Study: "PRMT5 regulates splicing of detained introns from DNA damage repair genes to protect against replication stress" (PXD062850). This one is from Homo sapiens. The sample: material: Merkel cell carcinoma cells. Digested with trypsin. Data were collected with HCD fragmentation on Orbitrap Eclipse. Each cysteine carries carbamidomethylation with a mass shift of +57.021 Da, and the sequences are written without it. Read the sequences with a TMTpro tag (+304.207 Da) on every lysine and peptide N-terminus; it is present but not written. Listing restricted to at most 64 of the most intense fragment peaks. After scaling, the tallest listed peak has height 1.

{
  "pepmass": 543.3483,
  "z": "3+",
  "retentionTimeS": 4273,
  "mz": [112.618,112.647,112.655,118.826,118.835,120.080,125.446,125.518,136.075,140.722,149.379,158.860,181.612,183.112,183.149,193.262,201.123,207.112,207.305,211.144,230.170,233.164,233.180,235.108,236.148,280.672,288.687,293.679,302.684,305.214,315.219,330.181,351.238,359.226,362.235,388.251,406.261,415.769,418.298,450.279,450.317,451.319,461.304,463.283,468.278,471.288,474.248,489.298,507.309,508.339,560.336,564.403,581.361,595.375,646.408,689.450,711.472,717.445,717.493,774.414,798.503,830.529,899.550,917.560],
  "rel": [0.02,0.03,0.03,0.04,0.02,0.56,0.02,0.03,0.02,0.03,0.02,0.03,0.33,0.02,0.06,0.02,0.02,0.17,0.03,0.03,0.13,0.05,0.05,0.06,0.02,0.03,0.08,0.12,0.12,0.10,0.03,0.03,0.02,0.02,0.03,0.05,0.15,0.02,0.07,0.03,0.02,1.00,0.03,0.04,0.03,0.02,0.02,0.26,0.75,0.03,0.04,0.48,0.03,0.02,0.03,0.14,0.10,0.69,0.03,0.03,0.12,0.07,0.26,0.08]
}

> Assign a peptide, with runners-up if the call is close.
TTPLLSFLK [firm, 99%]

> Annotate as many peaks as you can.
451.32 y1, 564.40 y2, 711.47 y3, 798.50 y4, 406.26 b1, 507.31 b2, 717.45 b4, 830.53 b5, 917.56 b6, 489.30 b2-H2O, 899.55 b6-H2O, 689.45 a4, 183.11 int(LS-H2O), 183.15 int(PL-CO), 201.12 int(LS), 207.11 int(SF-CO), 211.14 int(PL), 235.11 int(SF), 120.08 imm. F, 305.21 cleaved tag

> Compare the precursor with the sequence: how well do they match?
The theoretical value, m/z 543.3475, yields a relative error of +1.5 ppm.

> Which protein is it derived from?
Regulator of nonsense transcripts 3B (UPF3B, Q9BZI7), residues 197 to 205.

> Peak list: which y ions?
y1, y2, y3 and y4.

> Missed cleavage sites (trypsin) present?
Missed cleavages: none.